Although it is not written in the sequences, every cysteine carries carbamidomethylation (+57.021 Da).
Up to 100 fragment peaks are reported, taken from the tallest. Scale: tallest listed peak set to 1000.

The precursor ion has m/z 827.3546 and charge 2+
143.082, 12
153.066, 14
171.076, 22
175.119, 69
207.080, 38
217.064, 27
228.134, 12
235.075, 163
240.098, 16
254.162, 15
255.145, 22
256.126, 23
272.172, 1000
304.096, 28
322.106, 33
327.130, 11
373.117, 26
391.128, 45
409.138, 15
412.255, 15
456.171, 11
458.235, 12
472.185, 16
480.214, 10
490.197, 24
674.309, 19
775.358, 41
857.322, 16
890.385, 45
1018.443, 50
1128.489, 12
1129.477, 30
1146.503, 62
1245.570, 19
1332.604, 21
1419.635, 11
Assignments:
y1 +R: 175.119
y2 +P: 272.172
y4 +AD: 458.235
y6 +SE: 674.309
y7 +T: 775.358
y8 +D: 890.385
y9 +Q: 1018.443
y10 +Q: 1146.503
y11 +V: 1245.570
y12 +S: 1332.604
y13 +S: 1419.635
b2 +M[Oxidation]S: 235.075
b3 +S: 322.106
b4 +S: 409.138
y2-H2O: 254.162
y2-NH3: 255.145
y10-H2O: 1128.489
y10-NH3: 1129.477
b2-CH4SO: 171.076
b2-H2O: 217.064
b3-H2O: 304.096
b4-H2O: 391.128
b5-H2O: 490.197
a2: 207.080
internal VQ: 228.134
Assignment: M[Oxidation]SSSVQQDTSEADPR
How sure: 99%
Chemical formula: C63H104N20O30S
Calculated mass: 1652.6948 Da
Mass error: -0.1 ppm
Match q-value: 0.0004

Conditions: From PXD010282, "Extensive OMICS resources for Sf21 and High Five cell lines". Organisms in this study: Spodoptera frugiperda and Trichoplusia ni. Experimental condition: strain: Sf21; material: cells; extract: tryptic peptides, high pH reversed-phase prefractionated; method: MaxQuant Andromeda peak list, HCD FTMS. Digestion enzyme: trypsin. Peaks come from MaxQuant's processed lists, in which most multiply charged fragments are given as 1+.